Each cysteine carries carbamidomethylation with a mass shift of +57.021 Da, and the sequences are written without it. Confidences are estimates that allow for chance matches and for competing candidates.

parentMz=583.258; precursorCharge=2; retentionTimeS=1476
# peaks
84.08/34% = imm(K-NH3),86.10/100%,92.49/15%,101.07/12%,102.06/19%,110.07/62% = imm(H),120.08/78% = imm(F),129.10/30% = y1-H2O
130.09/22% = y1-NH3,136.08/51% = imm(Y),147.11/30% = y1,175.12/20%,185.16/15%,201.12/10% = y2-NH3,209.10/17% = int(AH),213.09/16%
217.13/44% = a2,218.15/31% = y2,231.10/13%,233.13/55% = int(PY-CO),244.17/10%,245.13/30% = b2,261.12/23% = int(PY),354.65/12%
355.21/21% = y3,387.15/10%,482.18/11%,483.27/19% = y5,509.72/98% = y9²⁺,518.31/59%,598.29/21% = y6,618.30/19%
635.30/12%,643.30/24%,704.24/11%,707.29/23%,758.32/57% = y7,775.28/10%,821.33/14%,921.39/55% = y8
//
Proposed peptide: FPYCDGAHAK, secure
PTMs: only the fixed ones; Chemical formula: C52H72N14O15S; Theoretical neutral mass: 1164.5022 Da; Intensity explained: 65%; Bond coverage: 8 of 9; Protein's organism: Sparus aurata; Measured neutral mass: 1164.501 Da

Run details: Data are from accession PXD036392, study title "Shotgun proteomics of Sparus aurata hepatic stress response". Source organism: Sparus aurata. Sample conditions: material: liver; trial: net handling; time: 45 days. The proteins underwent trypsin digestion. Measurements were performed with Q Exactive as the instrument.